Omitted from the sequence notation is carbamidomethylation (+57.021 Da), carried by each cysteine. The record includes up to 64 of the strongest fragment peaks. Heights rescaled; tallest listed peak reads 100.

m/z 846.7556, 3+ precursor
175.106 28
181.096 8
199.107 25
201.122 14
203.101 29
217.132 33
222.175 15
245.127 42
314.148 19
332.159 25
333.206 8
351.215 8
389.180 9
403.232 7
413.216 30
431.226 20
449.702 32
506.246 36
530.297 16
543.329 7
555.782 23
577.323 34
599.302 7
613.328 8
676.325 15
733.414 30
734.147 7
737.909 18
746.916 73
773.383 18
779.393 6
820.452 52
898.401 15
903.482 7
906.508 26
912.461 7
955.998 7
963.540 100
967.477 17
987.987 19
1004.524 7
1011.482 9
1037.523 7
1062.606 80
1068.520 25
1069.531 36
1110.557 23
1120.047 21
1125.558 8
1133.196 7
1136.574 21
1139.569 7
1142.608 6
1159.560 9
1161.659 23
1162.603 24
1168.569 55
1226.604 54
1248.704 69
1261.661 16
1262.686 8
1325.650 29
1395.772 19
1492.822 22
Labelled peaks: y5 (577.32), y7 +GV (733.41), y8 +S (820.45), y9 +M[Oxidation] (967.48), y10 +T (1068.52), y11 +A (1139.57), y12 +S (1226.60), y13 +V (1325.65), y19^2+ (987.99), y20^2+ +Y (1069.53), y21^2+ +T (1120.05), y22^2+ +P (1168.57), b2 +TT (203.10), y9-64 (903.48), y10-64 (1004.52), y12-64 (1162.60), y13-64 (1261.66), y15-18^2+ (779.39), y19-64^2+ (956.00), y20-64^2+ (1037.52), y22-64^2+ (1136.57), y22-18^2+ (1159.56), a2 (175.11)
Possible identities: {"TTPTYGDLNHLVSATM[Oxidation]SGVTTSLR": "very high"}
Modifications: oxidation on M16 | Formula: C107H176N30O39S | Error: +0.7 ppm | Precursor neutral mass: 2537.245 Da

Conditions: The analysed material came from Homo sapiens. Sample conditions: strain: HCA2-hTert; material: primary fibroblasts; genotype: wild type; treatment: heavy SILAC labeling (13C6 Arg, 13C6 Lys); time: 4 days of labeling; medium: SILAC MEM with 15% dialyzed FBS; setting: confluent quiescent culture; fraction: 8. Frag. method: HCD.